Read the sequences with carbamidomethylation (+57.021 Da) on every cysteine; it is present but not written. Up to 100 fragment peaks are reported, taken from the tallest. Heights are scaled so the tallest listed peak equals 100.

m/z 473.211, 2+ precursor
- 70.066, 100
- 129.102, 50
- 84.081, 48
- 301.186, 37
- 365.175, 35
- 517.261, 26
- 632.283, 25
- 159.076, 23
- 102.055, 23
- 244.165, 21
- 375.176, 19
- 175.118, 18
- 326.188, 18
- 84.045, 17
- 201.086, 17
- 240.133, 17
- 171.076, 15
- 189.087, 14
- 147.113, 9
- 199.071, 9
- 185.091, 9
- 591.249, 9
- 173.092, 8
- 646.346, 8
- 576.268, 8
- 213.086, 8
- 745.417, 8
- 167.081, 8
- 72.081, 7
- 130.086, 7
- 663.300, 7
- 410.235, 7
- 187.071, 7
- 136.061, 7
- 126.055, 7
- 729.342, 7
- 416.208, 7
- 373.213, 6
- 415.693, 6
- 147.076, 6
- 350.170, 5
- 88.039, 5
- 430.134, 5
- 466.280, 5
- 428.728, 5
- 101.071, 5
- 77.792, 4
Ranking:
  ESPDTN[+0.9840]GPK (99%)
Modifications: deamidation on N6 | Calculated mass: 944.4087 Da | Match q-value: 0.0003 | Stretches of unproven order: E1-S2
Explained peaks: imm P 70.066; y1-H2O 129.102; imm K-NH3 84.081; y3 301.186; y7(2+) 365.175; y5 517.261; y6 632.283; a1 102.055; y2 244.165; imm E-H2O 84.045; a2 189.087; y1 147.113; b2-H2O 199.071; int SP 185.091; int PD 213.086; int SP-H2O 167.081; y1-NH3 130.086; y7 729.342; y4 416.208; imm D 88.039

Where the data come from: The study covers Macaca mulatta and Rattus norvegicus. Experimental condition: material: dorsolateral prefrontal cortex; time: 19.5 years of age; age group: aged, low tau phosphorylation; extract: heat-stable fraction, TiO2 phosphopeptide enrichment. Cleaved with trypsin. Acquired on Q Exactive.